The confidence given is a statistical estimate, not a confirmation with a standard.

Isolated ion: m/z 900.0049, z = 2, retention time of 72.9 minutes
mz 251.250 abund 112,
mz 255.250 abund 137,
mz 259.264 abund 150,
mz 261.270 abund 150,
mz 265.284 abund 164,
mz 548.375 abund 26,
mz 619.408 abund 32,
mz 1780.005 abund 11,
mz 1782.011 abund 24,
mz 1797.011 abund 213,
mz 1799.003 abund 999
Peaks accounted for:
| m/z | ion |
|---|---|
| 548.375 | y2 |
| 619.408 | y3 |
| 1799.003 | precursor |
Proposed peptide: [TMTpro]-VVSTSGTEDAPK[TMTpro], probability 60%

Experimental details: Organism: Cricetulus griseus. Experimental condition: run type: fraction series; strain: CHO-K1 GS; material: cells; extract: tryptic peptides, high pH reversed-phase fraction; fraction: fraction 2. Protein cleavage by trypsin. Acquisition instrument: timsTOF Pro.